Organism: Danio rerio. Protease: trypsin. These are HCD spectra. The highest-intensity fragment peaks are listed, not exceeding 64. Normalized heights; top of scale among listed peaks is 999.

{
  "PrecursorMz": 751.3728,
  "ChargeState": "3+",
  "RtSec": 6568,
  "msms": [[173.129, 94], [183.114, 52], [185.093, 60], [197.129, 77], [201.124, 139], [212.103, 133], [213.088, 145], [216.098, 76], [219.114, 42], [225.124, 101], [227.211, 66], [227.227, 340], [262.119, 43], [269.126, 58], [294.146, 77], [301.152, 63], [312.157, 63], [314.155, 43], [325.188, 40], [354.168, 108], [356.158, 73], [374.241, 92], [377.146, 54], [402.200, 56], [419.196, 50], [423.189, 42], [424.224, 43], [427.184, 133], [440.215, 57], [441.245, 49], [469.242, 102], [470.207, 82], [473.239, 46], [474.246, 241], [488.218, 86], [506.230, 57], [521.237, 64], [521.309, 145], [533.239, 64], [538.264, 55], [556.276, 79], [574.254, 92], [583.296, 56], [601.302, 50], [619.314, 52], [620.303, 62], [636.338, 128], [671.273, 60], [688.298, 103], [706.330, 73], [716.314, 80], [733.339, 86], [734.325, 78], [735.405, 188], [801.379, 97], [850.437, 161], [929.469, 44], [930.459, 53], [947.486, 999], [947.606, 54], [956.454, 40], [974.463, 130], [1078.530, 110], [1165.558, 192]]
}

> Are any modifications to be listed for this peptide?
The answer is no.

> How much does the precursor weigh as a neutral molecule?
2251.097 Da. Working: subtract the proton mass 1.00728 from the m/z, then multiply by 3.

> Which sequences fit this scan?
LSMSSISGPNISMPDVDFNLK
Confidence in the match: very strong

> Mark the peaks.
a2 = 173.129, b2-H2O = 183.114, internal PD-CO = 185.093, b2 = 201.124, internal PN = 212.103, internal PD = 213.088, internal FN = 262.119, internal GPN = 269.126, internal PDV = 312.157, b3-H2O = 314.155, internal PNI = 325.188, internal SGPN = 356.158, y3 = 374.241, internal DFN = 377.146, b4 = 419.196, internal PDVD = 427.184, y8++ = 474.246, b5-H2O = 488.218, b5 = 506.230, y4 = 521.309, internal PDVDF = 574.254, b6-H2O = 601.302, b6 = 619.314, y5 = 636.338, internal PDVDFN = 688.298, y6 = 735.405, y7 = 850.437, y8-H2O = 929.469, y8-NH3 = 930.459, y8 = 947.486, b10-H2O = 956.454, b10 = 974.463, y9 = 1078.530, y10 = 1165.558

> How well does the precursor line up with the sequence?
m/z calculated: 751.3694. Resulting error: +4.5 ppm.

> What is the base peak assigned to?
m/z 947.486: y8, the last 8 residues (PDVDFNLK), charge 1+.